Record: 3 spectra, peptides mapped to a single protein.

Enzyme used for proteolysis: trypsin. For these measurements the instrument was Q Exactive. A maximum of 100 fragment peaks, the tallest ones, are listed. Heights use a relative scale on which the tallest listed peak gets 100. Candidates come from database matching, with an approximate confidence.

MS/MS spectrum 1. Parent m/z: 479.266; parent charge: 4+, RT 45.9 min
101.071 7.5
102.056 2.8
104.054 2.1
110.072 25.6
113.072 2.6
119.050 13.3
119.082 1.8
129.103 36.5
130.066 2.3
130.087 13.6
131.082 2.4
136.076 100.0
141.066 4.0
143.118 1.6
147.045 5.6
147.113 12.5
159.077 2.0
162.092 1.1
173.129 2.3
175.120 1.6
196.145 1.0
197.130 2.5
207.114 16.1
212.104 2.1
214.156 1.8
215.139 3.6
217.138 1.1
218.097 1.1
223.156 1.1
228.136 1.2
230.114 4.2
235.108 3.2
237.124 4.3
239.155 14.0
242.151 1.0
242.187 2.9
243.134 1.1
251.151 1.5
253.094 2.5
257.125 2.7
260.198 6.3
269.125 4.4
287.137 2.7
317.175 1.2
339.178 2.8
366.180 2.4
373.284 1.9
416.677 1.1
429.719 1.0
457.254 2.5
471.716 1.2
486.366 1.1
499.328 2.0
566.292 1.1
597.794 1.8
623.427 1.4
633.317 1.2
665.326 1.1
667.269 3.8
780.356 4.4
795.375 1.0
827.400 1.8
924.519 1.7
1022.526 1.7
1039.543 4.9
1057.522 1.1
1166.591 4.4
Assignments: 101.071: imm(Q); 102.056: imm(E); 110.072: imm(H); 129.103: y1-H2O+; 130.087: y1-NH3+; 131.082: GT-CO internal; 136.076: imm(Y); 141.066: GT-H2O internal; 147.113: y1+; 159.077: GT internal; 207.114: a2+; 212.104: TQ-H2O internal; 214.156: QI-CO internal; 223.156: HL-CO internal; 230.114: TQ internal; 235.108: b2+; 242.151: QI internal; 242.187: y2-H2O+; 251.151: HL internal; 253.094: DH internal; 260.198: y2+; 269.125: GTQ-H2O internal; 287.137: GTQ internal; 366.180: DHL internal; 373.284: y3+; 486.366: y4+; 623.427: y5+; 924.519: y8+; 1022.526: y9-NH3+; 1039.543: y9+
Sequence: YAGTQIKIDGEDHLILK (almost certain, 99%)

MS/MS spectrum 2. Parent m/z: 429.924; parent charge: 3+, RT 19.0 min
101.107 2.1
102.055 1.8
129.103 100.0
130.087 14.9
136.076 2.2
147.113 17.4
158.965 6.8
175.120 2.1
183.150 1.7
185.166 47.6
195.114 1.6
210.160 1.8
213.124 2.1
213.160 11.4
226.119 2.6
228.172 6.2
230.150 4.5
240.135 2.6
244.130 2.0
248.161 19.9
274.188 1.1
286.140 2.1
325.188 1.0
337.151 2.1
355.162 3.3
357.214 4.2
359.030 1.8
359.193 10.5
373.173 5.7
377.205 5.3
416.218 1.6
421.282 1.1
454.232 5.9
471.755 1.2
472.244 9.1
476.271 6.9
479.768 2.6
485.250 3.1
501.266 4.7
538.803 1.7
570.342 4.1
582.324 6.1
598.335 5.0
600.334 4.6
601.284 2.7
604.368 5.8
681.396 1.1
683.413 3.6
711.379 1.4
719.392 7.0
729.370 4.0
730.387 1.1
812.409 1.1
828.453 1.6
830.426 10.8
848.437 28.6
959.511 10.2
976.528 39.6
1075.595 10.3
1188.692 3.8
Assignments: 101.107: imm(K); 102.055: imm(E); 129.103: y1-H2O+; 130.087: y1-NH3+; 147.113: y1+; 185.166: a2+; 213.160: b2+; 228.172: VK internal; 230.150: y2-H2O+; 244.130: DK internal; 248.161: y2+; 355.162: KED-H2O internal; 357.214: VKE internal; 359.193: y3-H2O+; 373.173: KED internal; 377.205: y3+; 472.244: VKED internal; 476.271: y4+; 479.768: y8-H2O++; 501.266: KEDK internal; 604.368: y5+; 719.392: y6+; 830.426: y7-H2O+; 848.437: y7+; 959.511: y8-NH3+; 976.528: y8+; 1075.595: y9+; 1188.692: y10+
Sequence: VLVKEDKVETK (almost certain, 99%)

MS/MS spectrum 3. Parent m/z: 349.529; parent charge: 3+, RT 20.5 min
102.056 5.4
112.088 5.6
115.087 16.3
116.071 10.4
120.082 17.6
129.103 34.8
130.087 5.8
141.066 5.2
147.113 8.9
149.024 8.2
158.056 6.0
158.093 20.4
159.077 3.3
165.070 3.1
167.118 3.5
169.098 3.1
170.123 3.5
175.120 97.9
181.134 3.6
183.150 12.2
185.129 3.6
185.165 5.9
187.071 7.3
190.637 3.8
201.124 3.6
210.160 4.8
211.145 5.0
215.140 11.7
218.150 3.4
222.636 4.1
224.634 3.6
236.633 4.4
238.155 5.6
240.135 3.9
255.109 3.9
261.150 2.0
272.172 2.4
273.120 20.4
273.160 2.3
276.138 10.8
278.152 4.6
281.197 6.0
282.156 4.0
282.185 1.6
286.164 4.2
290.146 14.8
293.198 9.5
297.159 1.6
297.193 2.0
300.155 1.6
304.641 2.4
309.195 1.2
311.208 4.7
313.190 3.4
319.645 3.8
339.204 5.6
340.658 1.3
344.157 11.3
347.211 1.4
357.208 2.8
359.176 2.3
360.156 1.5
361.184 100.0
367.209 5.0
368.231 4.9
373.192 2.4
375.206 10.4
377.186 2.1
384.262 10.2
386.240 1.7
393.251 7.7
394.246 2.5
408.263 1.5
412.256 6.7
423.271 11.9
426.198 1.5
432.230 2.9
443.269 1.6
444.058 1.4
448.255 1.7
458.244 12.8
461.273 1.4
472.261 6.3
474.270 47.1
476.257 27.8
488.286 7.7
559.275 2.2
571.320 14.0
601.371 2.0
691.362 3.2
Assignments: 112.088: imm(R-NH3); 158.093: y1-NH3+; 159.077: AD-CO internal; 175.120: y1+; 183.150: PL-CO internal; 185.129: LA internal; 187.071: AD internal; 201.124: VT internal; 211.145: PL internal; 273.120: y2-NH3+; 276.138: b2+; 278.152: b5-H2O++; 286.164: y5++; 290.146: y2+; 300.155: LAD internal; 311.208: b3-CH4SO+; 344.157: y3-NH3+; 347.211: a3+; 361.184: y3+; 375.206: b3+; 412.256: b4-CH4SO+; 458.244: b4-H2O+; 474.270: y4+; 476.257: b4+; 571.320: y5+
Sequence: M(+15.99)KVTPLADR (almost certain, 99%)

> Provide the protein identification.
Co-chaperonin GroES (groS, A0A0B7H2J8, Treponema phagedenis).

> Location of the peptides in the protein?
MKVTPLADR (1-9), VLVKEDKVETK (10-20), YAGTQIKIDGEDHLILK (63-79).

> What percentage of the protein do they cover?
42% (37 of 88 residues).